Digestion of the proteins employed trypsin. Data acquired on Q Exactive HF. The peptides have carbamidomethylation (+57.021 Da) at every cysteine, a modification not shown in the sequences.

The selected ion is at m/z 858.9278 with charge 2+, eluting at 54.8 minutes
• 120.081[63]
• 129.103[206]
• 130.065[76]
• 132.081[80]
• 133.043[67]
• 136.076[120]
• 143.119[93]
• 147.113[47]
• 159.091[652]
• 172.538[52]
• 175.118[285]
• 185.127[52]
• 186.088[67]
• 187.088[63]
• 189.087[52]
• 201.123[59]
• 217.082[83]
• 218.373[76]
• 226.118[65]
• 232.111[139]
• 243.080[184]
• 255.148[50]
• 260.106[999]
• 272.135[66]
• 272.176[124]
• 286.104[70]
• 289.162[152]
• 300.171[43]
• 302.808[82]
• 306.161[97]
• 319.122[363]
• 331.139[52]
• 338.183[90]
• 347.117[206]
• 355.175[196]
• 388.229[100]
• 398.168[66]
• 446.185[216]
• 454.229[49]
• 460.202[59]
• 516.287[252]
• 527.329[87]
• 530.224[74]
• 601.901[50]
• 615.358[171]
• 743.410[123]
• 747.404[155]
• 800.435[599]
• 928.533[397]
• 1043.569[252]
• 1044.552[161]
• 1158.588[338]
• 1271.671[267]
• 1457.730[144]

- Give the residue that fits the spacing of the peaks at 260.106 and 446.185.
  The residue matching the gap of 186.079 is tryptophan (W), residue mass 186.079.

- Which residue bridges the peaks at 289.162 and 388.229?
  The spacing of 99.067 matches valine (V), whose residue mass is 99.068.

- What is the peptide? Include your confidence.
  VCWLDDKGQVQVNR (0.99)

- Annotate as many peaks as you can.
  imm C(cam): 133.043
imm W: 159.091
y_1: 175.118
internal-GQ: 186.088
a_2: 232.111
b_2: 260.106
y_2-17: 272.135
internal-WL-28: 272.176
y_2: 289.162
internal-WL: 300.171
internal-CW-28: 319.122
internal-CW: 347.117
y_3: 388.229
b_3: 446.185
internal-CWL: 460.202
y_4: 516.287
internal-WLDD: 530.224
y_5: 615.358
y_6: 743.410
y_7: 800.435
y_8: 928.533
y_9: 1043.569
y_10: 1158.588
y_11: 1271.671
y_12: 1457.730

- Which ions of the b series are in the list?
  b2 and b3.

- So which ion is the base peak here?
  Assignment for m/z 260.106: b_2, i.e. the first 2 residues (VC), charge 1+.

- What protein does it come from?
  Glutamate dehydrogenase (gdhA, B4F018, Proteus mirabilis), residues 65 to 78.

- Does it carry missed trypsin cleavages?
  Missed after K7; count 1.